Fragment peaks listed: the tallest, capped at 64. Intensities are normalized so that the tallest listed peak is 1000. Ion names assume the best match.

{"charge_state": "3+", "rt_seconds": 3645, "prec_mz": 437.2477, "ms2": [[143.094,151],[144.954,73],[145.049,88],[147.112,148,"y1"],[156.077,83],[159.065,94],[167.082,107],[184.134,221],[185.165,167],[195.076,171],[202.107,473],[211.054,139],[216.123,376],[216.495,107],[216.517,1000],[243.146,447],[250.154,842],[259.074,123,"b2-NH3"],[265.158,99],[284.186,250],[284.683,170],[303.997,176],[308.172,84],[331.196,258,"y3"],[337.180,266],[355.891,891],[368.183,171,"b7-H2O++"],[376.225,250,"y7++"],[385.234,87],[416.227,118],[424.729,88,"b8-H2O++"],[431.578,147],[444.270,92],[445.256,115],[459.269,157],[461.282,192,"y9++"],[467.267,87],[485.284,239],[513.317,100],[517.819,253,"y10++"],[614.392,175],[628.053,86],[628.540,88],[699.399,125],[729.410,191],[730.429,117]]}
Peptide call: QM[Oxidation]LGIHGLLPSK
Assignment confidence: 99%
Mods: oxidation on M2
Formula: C58H100N16O16S
Precursor error: -0.9 ppm
Matched intensity: 15%
Backbone bonds with an ion: 5 of 11
Protein: NAD-dependent malic enzyme, mitochondrial isoform X1 (me2, A0AC58JIG3)
Position in protein: 46-57
Species: Danio rerio
Neutral mass: 1308.721 Da
Order not shown by the fragments: Q1-M2, G4-I5, H6-L9, P10-S11

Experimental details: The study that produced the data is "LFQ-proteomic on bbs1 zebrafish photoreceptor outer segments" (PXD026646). The sample was obtained from Danio rerio. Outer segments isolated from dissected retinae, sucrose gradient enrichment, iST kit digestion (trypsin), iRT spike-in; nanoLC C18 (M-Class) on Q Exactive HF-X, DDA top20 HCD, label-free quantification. Recorded for this sample: material: photoreceptor outer segments (retina); genotype: bbs1 knockout; time: adult, 5 months; extract: sucrose gradient enriched outer segments. The peptides result from digestion with trypsin. Fragmentation was done with HCD.